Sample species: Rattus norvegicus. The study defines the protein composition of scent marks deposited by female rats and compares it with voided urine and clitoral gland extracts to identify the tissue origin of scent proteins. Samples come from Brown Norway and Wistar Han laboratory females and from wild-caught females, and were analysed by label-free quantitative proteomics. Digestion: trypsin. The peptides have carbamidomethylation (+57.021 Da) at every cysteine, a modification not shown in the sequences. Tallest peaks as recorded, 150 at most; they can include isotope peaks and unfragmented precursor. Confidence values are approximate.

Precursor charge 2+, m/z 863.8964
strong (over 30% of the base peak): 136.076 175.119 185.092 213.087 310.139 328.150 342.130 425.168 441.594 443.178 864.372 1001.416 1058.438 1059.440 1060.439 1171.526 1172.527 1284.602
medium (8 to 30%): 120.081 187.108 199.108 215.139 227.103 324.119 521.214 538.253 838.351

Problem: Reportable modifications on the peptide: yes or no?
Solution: Yes, the peptide bears deamidation on Q14.

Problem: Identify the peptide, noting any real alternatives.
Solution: DPETLLGYSMVGCQ(deam)R
ID confidence: confident

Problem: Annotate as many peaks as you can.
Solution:
- 1058.44: y9
- 425.17: b4-H2O
- 1059.44: y9 M+1
- 213.09: b2
- 175.12: y1
- 185.09: a2
- 1172.53: y10 M+1
- 1171.53: y10
- 310.14: internal PET-H2O
- 136.08: imm. Y
- 1001.42: y8
- 1060.44: y9 M+2
- 1284.60: y11
- 342.13: b3
- 328.15: internal PET
- 443.18: b4
- 538.25: b5-H2O
- 324.12: b3-H2O
- 521.21: y4
- 838.35: y7
- 227.10: internal PE
- 215.14: internal TL
- 199.11: internal PE-CO

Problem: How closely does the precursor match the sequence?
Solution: Theoretical m/z = 863.8924, thus error = +4.7 ppm.